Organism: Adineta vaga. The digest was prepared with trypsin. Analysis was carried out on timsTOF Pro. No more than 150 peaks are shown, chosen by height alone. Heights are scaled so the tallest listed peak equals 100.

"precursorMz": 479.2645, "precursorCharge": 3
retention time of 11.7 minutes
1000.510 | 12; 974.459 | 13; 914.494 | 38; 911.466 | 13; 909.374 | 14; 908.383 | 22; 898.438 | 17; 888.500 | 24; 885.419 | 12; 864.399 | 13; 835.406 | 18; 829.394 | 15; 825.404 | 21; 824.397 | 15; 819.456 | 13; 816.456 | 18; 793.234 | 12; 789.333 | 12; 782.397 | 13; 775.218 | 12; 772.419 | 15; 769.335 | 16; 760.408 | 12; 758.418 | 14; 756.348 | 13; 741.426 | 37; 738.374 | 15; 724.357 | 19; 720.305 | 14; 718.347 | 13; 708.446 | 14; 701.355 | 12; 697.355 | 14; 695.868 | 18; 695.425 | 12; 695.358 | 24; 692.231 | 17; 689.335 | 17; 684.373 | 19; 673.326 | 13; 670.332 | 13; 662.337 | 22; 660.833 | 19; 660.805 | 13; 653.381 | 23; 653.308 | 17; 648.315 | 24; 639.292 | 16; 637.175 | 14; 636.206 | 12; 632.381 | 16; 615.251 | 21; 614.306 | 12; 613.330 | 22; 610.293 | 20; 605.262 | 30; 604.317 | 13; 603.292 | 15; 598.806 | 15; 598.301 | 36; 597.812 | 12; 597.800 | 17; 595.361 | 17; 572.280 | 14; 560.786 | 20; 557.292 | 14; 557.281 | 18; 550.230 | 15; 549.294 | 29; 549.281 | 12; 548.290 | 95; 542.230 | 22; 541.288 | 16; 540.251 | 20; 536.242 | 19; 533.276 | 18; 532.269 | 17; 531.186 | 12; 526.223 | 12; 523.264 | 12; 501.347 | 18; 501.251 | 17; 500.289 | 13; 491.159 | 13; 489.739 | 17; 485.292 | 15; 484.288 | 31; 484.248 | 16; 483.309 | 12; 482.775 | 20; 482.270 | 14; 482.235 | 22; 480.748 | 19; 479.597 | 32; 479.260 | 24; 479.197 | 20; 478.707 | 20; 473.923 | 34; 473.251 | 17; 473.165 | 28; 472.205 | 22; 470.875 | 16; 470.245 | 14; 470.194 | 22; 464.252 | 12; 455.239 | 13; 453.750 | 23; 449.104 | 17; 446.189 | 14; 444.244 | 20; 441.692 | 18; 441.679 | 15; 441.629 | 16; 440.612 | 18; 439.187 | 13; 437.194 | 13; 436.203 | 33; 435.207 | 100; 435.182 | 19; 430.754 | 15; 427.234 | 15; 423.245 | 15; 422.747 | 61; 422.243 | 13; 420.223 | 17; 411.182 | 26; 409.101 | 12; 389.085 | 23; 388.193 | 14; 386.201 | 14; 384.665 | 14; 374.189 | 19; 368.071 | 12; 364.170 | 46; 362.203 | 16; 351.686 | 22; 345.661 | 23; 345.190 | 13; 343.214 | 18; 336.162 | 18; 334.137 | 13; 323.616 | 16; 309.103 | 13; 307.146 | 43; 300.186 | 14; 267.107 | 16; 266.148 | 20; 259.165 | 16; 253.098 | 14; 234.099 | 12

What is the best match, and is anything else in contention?
KLNKQEFIAGC[+57.0215]K
P(correct): 99%

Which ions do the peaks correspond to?
307.15  y2
364.17  y3
435.21  y4
473.25  parent-18^3
484.29  internal LNKQ
485.29  internal LNKQ+i
532.27  y9-17^2
533.28  internal KQEF
548.29  y5
549.29  y5+i
595.36  b5-17
597.80  y10^2
695.36  y6
741.43  b6
824.40  y7
888.50  b7

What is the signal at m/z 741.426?
The peak at m/z 741.426 is assigned to b6, which represents the first 6 residues (KLNKQE), charge 1+.

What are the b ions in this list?
b6 and b7.

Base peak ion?
The peak at m/z 435.207 is assigned to y4, which represents the last 4 residues (AGCK), charge 1+.

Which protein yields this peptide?
EF-hand domain-containing protein (EDS130_LOCUS3741, A0A813RBJ4, Adineta ricciae), residues 168 to 179 (shared; other genes: 8).